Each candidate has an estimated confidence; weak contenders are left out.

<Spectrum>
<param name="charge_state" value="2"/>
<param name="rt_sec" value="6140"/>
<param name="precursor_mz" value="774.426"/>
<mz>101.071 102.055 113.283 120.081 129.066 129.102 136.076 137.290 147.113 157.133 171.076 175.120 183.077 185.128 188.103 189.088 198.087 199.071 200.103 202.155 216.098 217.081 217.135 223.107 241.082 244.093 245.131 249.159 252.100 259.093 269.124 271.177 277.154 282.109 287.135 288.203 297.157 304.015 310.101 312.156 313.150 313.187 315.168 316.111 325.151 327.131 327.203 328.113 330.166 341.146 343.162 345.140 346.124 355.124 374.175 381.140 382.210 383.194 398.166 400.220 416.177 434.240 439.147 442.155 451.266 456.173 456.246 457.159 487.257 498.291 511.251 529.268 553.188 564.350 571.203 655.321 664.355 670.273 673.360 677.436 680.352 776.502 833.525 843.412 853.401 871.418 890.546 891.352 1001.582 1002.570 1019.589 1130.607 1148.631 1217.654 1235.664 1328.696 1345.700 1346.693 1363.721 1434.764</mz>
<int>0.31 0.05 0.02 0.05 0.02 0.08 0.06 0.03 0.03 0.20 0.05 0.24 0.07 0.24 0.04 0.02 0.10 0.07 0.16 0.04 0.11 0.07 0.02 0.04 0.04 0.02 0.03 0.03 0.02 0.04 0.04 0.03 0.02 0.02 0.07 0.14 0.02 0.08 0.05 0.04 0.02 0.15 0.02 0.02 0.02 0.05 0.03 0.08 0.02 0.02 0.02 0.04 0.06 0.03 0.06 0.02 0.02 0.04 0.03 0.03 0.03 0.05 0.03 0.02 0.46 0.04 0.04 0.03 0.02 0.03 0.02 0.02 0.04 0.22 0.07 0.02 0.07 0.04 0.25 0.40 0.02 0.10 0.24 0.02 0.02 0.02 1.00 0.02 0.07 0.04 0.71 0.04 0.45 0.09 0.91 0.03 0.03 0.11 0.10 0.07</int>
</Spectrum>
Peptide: IAQSEEGGVLIYLR
Confidence in the match: 99%
Close rivals: none
Modified residues: none
Elemental formula: C69H114N18O22
Share of listed intensity explained: 84%
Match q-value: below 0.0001
Protein's organism: Helicobacter cinaedi
Interpreted peaks:
  890.546 y8
  1235.664 y11
  1019.589 y9
  451.266 y3
  1148.631 y10
  677.436 y5
  101.071 immonium Q
  673.360 y12-H2O²⁺
  833.525 y7
  185.128 b2
  175.120 y1
  564.350 y4
  157.133 a2
  200.103 int(AQ)
  313.187 b3
  288.203 y2
  1346.693 y12-NH3
  216.098 int(QS)
  776.502 y6
  1363.721 y12
  198.087 int(QS-H2O)
  1217.654 y11-H2O
  328.113 int(SEE-H2O)
  217.081 int(SE)
  1001.582 y9-H2O
  199.071 int(SE-H2O)
  1434.764 y13
  287.135 int(AQS)
  136.076 immonium Y
  346.124 int(SEE)
  327.131 int(QSE-H2O)
  434.240 y3-NH3
  102.055 immonium E
  241.082 int(EE-H2O)
  1002.570 y9-NH3
  188.103 int(QS-CO)
  269.124 int(AQS-H2O)
  383.194 b4-NH3
  259.093 int(EE)
  345.140 int(QSE)
  400.220 b4
  416.177 int(AQSE)
  327.203 int(GGVL)
  1345.700 y12-H2O
  271.177 y2-NH3
  249.159 int(IY-CO)
  277.154 int(IY)
  511.251 b5-H2O
  343.162 int(EGGV)
  382.210 b4-H2O
  189.088 int(SE-CO)
  871.418 b9
  853.401 b9-H2O
  316.111 int(EEG)
  244.093 int(EGG)

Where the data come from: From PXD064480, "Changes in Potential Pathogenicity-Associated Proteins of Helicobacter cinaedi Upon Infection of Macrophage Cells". The origin of the sample is Helicobacter cinaedi CCUG 18818 = ATCC BAA-847. Proteome of Helicobacter cinaedi strain BAA-847 was profiled under standard culture conditions and after 24 h infection of M1-type macrophages derived from donor blood, to find proteins linked to pathogenicity and foam cell formation. The protein sample was treated with trypsin for digestion. Instrument used: Q Exactive HF.